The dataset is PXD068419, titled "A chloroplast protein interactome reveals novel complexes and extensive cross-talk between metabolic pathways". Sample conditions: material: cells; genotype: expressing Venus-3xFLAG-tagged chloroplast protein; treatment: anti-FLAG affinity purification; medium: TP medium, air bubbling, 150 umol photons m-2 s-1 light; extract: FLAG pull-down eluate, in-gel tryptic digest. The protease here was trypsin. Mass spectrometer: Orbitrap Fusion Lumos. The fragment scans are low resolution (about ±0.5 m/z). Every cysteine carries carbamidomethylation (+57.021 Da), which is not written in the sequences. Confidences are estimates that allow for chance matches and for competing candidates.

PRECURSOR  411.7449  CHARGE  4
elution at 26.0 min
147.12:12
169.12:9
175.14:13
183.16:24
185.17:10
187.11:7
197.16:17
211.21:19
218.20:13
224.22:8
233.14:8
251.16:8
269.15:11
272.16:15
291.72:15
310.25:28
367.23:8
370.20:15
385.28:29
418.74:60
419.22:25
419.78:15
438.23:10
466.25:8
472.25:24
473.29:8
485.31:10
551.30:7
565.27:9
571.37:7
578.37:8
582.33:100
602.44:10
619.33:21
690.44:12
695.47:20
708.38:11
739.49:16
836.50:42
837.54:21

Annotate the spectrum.
y1 +K at 147.12, y2 +A at 218.20, y5 +RVE at 602.44, y6 +H at 739.49, y7 +P at 836.50, y7²⁺ at 418.74, b2 +VP at 197.16, b3 +L at 310.25, b5 +VG at 466.25, b8 +AGT at 695.47, a2 at 169.12, y10³⁺ or y6²⁺ at 370.20, y7 isotope at 837.54

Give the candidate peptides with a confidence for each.
VPLVGAGTIPHRVEAK
Estimated probability: 99%
Other candidates: n/a

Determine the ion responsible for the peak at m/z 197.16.
The ion b2 gives the peak at m/z 197.16; it corresponds to the first 2 residues (VP), charge 1+.

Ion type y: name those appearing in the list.
y1, y2, y5, y6 and y7.

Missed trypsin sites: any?
1, namely after R12.

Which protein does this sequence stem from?
Uncharacterized protein (CHLRE_16g659950v5, A8J8M5), residues 576 to 591; number of other genes with the same peptide: 1.